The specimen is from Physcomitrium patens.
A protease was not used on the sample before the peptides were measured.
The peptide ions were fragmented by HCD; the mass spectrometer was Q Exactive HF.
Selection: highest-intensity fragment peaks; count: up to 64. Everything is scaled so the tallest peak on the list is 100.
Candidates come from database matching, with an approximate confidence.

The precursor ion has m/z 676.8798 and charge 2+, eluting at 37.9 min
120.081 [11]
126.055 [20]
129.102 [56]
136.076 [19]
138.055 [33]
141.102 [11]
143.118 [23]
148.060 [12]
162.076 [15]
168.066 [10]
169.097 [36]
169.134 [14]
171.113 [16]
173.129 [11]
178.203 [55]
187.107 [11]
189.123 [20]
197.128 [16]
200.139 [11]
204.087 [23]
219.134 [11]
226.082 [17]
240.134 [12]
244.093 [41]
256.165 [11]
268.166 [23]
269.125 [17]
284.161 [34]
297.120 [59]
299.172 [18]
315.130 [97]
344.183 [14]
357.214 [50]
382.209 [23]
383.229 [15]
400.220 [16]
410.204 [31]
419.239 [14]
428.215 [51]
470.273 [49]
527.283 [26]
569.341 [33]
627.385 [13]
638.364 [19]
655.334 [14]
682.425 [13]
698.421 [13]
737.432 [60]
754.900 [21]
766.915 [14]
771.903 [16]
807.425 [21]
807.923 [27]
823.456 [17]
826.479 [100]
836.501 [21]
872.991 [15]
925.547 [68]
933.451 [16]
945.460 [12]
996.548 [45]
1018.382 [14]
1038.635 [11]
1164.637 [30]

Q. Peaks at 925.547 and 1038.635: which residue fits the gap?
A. Subtraction gives 113.088, which matches the residue mass of leucine or isoleucine (L/I) (113.084).

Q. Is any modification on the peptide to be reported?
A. No, none.

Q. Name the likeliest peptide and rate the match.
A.
  ENALVGAAKAAPAVA | very strong, 99%

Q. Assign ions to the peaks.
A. 141.102 is int AP-CO | 169.097 is int AP | 171.113 is y(2)-H2O | 189.123 is y(2) | 200.139 is int AK | 226.082 is b(2)-H2O | 240.134 is int AAP | 244.093 is b(2) | 268.166 is int PAV | 297.120 is b(3)-H2O | 299.172 is int NAL | 315.130 is b(3) | 357.214 is y(4) | 400.220 is a(4) | 410.204 is b(4)-H2O | 428.215 is b(4) | 527.283 is b(5) | 627.385 is y(7) | 698.421 is y(8) | 826.479 is y(10) | 925.547 is y(11) | 996.548 is b(11) | 1038.635 is y(12) | 1164.637 is b(13)

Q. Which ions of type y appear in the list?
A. y2, y4, y7, y8, y10, y11 and y12.

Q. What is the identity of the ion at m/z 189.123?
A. The peak at m/z 189.123 is y(2): the last 2 residues (VA), charge 1+.

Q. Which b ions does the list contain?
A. b2, b3, b4, b5, b11 and b13.

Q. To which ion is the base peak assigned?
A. That peak, m/z 826.479, is y(10): the last 10 residues (GAAKAAPAVA), charge 1+.